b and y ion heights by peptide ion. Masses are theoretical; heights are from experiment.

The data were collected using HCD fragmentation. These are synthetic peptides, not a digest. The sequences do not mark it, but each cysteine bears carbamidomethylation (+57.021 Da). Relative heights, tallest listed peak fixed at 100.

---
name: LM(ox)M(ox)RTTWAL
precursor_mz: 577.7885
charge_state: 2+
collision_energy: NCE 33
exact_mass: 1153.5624
msms:
- [132.102, 96, "y1"]
- [203.139, 70, "y2"]
- [261.127, 13, "b2"]
- [333.159, 5, "b5^2"]
- [383.683, 20, "b6^2"]
- [389.218, 4, "y3"]
- [476.723, 37, "b7^2"]
- [512.241, 10, "b8^2"]
- [521.246, 4, "y8^2"]
- [564.263, 7, "b4"]
- [665.311, 16, "b5"]
- [747.415, 9, "y6"]
- [766.359, 100, "b6"]
- [952.438, 51, "b7"]
- [1023.475, 35, "b8"]
- [1041.486, 10, "y8"]

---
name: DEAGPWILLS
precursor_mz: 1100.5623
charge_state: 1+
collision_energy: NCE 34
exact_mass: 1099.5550
msms:
- [219.134, 7, "y2"]
- [245.077, 15, "b2"]
- [316.114, 20, "b3"]
- [332.218, 1, "y3"]
- [373.135, 28, "b4"]
- [445.302, 3, "y4"]
- [470.188, 21, "b5"]
- [656.267, 100, "b6"]
- [728.434, 8, "y6"]
- [769.352, 95, "b7"]
- [882.436, 37, "b8"]
- [995.520, 5, "b9"]

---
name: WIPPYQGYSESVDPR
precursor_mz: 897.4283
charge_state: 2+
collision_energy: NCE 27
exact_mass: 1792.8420
msms:
- [175.119, 1, "y1"]
- [272.172, 58, "y2"]
- [300.171, 4, "b2"]
- [387.199, 1, "y3"]
- [397.223, 1, "b3"]
- [573.299, 1, "y5"]
- [699.320, 1, "y12^2"]
- [747.847, 100, "y13^2"]
- [785.398, 1, "b6"]
- [789.374, 1, "y7"]
- [804.389, 1, "y14^2"]
- [952.437, 1, "y8"]
- [1009.458, 1, "y9"]
- [1137.517, 1, "y10"]
- [1300.580, 1, "y11"]
- [1397.633, 2, "y12"]
- [1494.686, 7, "y13"]
- [1522.685, 1, "b13"]

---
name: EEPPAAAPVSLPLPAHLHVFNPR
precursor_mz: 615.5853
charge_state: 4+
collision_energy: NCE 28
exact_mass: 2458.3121
msms:
- [259.092, 7, "b2"]
- [272.172, 2, "y2"]
- [356.145, 1, "b3"]
- [385.209, 1, "y6^2"]
- [386.215, 1, "y3"]
- [396.553, 2, "y10^3"]
- [434.247, 1, "y11^3"]
- [441.751, 1, "y7^2"]
- [466.598, 18, "y12^3"]
- [504.293, 3, "y13^3"]
- [510.280, 3, "y8^2"]
- [524.235, 1, "b5"]
- [533.283, 2, "y4"]
- [545.799, 1, "y9^2"]
- [594.325, 50, "y10^2"]
- [598.677, 10, "y16^3"]
- [609.997, 1, "b18^3"]
- [622.356, 1, "y17^3"]
- [632.352, 2, "y5"]
- [650.867, 4, "y11^2"]
- [666.309, 23, "b7"]
- [699.394, 100, "y12^2"]
- [702.065, 3, "y20^3"]
- [734.416, 11, "y21^3"]
- [755.936, 6, "y13^2"]
- [762.407, 1, "b22^3"]
- [763.362, 1, "b8"]
- [769.410, 4, "y6"]
- [799.452, 16, "y14^2"]
- [848.986, 3, "y15^2"]
- [862.430, 1, "b9"]
- [882.494, 2, "y7"]
- [897.512, 5, "y16^2"]
- [933.031, 1, "y17^2"]
- [949.463, 2, "b10"]
- [1019.553, 1, "y8"]
- [1062.547, 1, "b11"]
- [1090.590, 1, "y9"]
- [1187.643, 2, "y10"]

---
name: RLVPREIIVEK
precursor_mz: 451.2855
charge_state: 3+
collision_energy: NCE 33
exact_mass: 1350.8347
msms:
- [147.113, 58, "y1"]
- [276.155, 10, "y2"]
- [311.711, 6, "b5^2"]
- [369.261, 8, "b3"]
- [375.224, 4, "y3"]
- [376.232, 20, "b6^2"]
- [432.774, 39, "b7^2"]
- [489.316, 100, "b8^2"]
- [538.851, 90, "b9^2"]
- [603.372, 95, "b10^2"]

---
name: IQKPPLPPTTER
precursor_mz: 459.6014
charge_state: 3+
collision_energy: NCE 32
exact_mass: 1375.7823
msms:
- [175.119, 9, "y1"]
- [234.152, 3, "b4^2"]
- [242.150, 13, "b2"]
- [282.679, 13, "b5^2"]
- [302.158, 17, "y5^2"]
- [304.162, 1, "y2"]
- [339.221, 2, "b6^2"]
- [350.685, 80, "y6^2"]
- [370.245, 2, "b3"]
- [387.747, 2, "b7^2"]
- [405.209, 4, "y3"]
- [407.227, 1, "y7^2"]
- [455.753, 2, "y8^2"]
- [467.298, 10, "b4"]
- [504.280, 45, "y9^2"]
- [506.257, 13, "y4"]
- [564.350, 7, "b5"]
- [568.327, 7, "y10^2"]
- [603.310, 100, "y5"]
- [677.434, 8, "b6"]
- [700.362, 62, "y6"]
- [774.487, 1, "b7"]
- [813.446, 2, "y7"]
- [910.499, 10, "y8"]
- [1007.552, 10, "y9"]

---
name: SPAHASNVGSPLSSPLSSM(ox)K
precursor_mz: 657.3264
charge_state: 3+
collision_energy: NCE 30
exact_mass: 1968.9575
msms:
- [147.113, 8, "y1"]
- [185.092, 8, "b2"]
- [256.129, 4, "b3"]
- [294.148, 6, "y2"]
- [333.154, 3, "b7^2"]
- [339.678, 24, "y6^2"]
- [381.180, 10, "y3"]
- [382.688, 12, "b8^2"]
- [383.194, 8, "y7^2"]
- [393.188, 8, "b4"]
- [411.199, 12, "b9^2"]
- [454.715, 10, "b10^2"]
- [464.225, 14, "b5"]
- [468.212, 16, "y4"]
- [483.252, 2, "y9^2"]
- [503.241, 18, "b11^2"]
- [531.779, 100, "y10^2"]
- [559.783, 8, "b12^2"]
- [575.295, 7, "y11^2"]
- [581.296, 8, "y5"]
- [603.299, 2, "b13^2"]
- [603.805, 3, "y12^2"]
- [665.300, 25, "b7"]
- [678.349, 65, "y6"]
- [764.369, 27, "b8"]
- [765.381, 48, "y7"]
- [821.390, 30, "b9"]
- [852.413, 86, "y8"]
- [908.422, 69, "b10"]
- [965.497, 22, "y9"]
- [1062.550, 37, "y10"]
- [1118.559, 3, "b12"]
- [1149.582, 3, "y11"]
- [1206.604, 4, "y12"]

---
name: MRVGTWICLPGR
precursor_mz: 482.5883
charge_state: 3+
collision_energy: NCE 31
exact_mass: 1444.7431
msms:
- [165.100, 5, "y3^2"]
- [175.119, 8, "y1"]
- [221.642, 1, "y4^2"]
- [232.140, 3, "y2"]
- [288.149, 2, "b2"]
- [301.658, 4, "y5^2"]
- [329.193, 63, "y3"]
- [358.200, 2, "y6^2"]
- [366.187, 5, "b6^2"]
- [387.217, 1, "b3"]
- [422.729, 1, "b7^2"]
- [442.277, 30, "y4"]
- [444.239, 1, "b4"]
- [502.744, 1, "b8^2"]
- [545.286, 13, "b5"]
- [602.308, 100, "y5"]
- [657.859, 1, "y11^2"]
- [715.392, 16, "y6"]
- [731.366, 58, "b6"]
- [844.450, 14, "b7"]
- [901.471, 1, "y7"]
- [1004.480, 4, "b8"]
- [1117.565, 1, "b9"]

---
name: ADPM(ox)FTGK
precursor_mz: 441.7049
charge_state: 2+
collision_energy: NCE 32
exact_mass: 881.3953
msms:
- [147.113, 16, "y1"]
- [187.071, 23, "b2"]
- [204.134, 14, "y2"]
- [305.182, 7, "y3"]
- [348.673, 100, "y6^2"]
- [452.250, 21, "y4"]
- [599.286, 14, "y5"]
- [696.339, 40, "y6"]

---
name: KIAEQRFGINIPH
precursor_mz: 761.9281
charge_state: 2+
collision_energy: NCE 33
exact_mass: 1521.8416
msms:
- [156.077, 50, "y1"]
- [242.186, 2, "b2"]
- [253.130, 100, "y2"]
- [313.223, 1, "b3"]
- [366.214, 3, "y3"]
- [442.266, 1, "b4"]
- [465.761, 1, "b8^2"]
- [480.257, 2, "y4"]
- [522.303, 2, "b9^2"]
- [570.325, 1, "b5"]
- [579.325, 16, "b10^2"]
- [635.867, 4, "b11^2"]
- [641.339, 2, "y11^2"]
- [650.362, 1, "y6"]
- [684.393, 2, "b12^2"]
- [697.881, 1, "y12^2"]
- [726.426, 2, "b6"]
- [873.494, 1, "b7"]
- [930.516, 1, "b8"]
- [953.532, 1, "y8"]
- [1043.600, 2, "b9"]
- [1081.590, 1, "y9"]
- [1157.643, 13, "b10"]
- [1210.633, 1, "y10"]
- [1270.727, 10, "b11"]
- [1281.670, 3, "y11"]
- [1394.754, 1, "y12"]

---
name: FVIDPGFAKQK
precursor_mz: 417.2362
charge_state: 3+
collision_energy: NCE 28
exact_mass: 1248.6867
msms:
- [147.113, 3, "y1"]
- [247.144, 10, "b2"]
- [275.171, 2, "y2"]
- [311.190, 1, "y5^2"]
- [339.700, 1, "y6^2"]
- [360.228, 1, "b3"]
- [388.227, 100, "y7^2"]
- [403.266, 3, "y3"]
- [445.740, 10, "y8^2"]
- [474.303, 6, "y4"]
- [475.255, 2, "b4"]
- [502.282, 6, "y9^2"]
- [551.816, 2, "y10^2"]
- [621.372, 5, "y5"]
- [629.329, 3, "b6"]
- [678.393, 11, "y6"]
- [775.446, 30, "y7"]
- [890.473, 7, "y8"]
- [1003.557, 1, "y9"]

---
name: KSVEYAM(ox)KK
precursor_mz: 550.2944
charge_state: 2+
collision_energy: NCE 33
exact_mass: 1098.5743
msms:
- [147.113, 82, "y1"]
- [216.134, 17, "b2"]
- [275.208, 21, "y2"]
- [315.203, 8, "b3"]
- [422.243, 8, "y3"]
- [442.731, 7, "y7^2"]
- [486.247, 13, "y8^2"]
- [493.280, 18, "y4"]
- [656.344, 33, "y5"]
- [678.346, 10, "b6"]
- [785.386, 42, "y6"]
- [825.381, 9, "b7"]
- [884.455, 31, "y7"]
- [953.476, 28, "b8"]
- [971.487, 100, "y8"]